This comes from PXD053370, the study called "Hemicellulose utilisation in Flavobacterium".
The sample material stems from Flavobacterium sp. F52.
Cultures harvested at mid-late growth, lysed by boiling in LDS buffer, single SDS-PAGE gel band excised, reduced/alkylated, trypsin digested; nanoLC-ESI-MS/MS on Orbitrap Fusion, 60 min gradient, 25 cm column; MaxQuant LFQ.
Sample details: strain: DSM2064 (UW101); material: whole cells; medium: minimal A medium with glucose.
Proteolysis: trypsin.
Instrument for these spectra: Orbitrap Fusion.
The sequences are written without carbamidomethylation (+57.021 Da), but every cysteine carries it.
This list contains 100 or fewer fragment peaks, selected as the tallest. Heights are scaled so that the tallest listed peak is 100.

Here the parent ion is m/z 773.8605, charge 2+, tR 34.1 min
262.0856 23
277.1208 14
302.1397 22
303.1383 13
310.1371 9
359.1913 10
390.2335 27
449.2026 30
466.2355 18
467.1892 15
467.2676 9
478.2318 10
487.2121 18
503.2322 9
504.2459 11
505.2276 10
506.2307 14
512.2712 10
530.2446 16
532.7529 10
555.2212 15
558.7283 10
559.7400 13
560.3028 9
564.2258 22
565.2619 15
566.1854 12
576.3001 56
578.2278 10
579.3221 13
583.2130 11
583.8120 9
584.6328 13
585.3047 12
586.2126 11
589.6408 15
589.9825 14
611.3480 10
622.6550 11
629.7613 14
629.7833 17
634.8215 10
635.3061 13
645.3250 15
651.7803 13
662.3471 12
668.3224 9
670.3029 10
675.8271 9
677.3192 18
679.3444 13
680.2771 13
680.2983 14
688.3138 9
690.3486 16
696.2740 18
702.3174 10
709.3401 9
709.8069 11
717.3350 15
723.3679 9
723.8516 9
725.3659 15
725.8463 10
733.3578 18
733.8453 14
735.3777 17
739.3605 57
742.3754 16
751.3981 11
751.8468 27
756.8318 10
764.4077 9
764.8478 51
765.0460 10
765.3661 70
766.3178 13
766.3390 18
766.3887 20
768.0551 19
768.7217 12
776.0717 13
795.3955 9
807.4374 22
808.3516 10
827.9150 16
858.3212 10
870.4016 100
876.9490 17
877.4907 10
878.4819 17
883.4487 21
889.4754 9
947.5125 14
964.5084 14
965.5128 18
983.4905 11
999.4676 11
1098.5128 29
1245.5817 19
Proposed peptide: TAEFDIMYGEGVSK (0.90)
Modified residues: none | Molecular formula: C68H103N15O24S | Calculated mass: 1545.7021 Da | Bond coverage: 7 of 13 | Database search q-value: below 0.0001 | Neutral mass: 1545.706 Da | Residues whose order the peaks leave open: T1-E3, G9-E10, G11-K14
Fragment ions:
y4 390.2335
y6 +GE 576.3001
y7 +Y 739.3605
y8 +M 870.4016
y9 +I 983.4905
y10 +D 1098.5128
y11 +F 1245.5817
b3 +TAE 302.1397
b4 +F 449.2026
b5 +D 564.2258
b6 +I 677.3192
b7 +M 808.3516
precursor-H2O^2+ 764.8478
EFDI internal 505.2276